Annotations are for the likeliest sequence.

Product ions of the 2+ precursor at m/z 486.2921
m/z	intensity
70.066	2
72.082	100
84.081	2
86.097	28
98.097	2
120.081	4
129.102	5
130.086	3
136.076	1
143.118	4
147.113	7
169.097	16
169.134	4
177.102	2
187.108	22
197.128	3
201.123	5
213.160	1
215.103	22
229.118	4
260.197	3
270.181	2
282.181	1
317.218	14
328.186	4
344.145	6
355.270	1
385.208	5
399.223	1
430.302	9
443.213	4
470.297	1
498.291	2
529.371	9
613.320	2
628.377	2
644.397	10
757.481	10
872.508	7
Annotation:
147.113	y1
260.197	y2
317.218	y3
430.302	y4
529.371	y5
644.397	y6
757.481	y7
872.508	y8
215.103	b2
328.186	b3
443.213	b4
129.102	y1-18
130.086	y1-17
187.108	a2
201.123	internal-DL-28
213.160	internal-VL
229.118	internal-DL
270.181	internal-VLG
344.145	internal-DLD
385.208	internal-DVLG
72.082	imm(V)
84.081	imm(K-17)
86.097	imm(L/I)
ID: VDLDVLGLK
Match confidence: 99%
Calculated mass: 970.5699 Da
Intensity explained: 85%
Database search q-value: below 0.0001
Protein's organism: Dicentrarchus labrax

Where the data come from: Taxon: Dicentrarchus labrax. Protein digestion was performed with trypsin. The mass spectrometer was Q Exactive.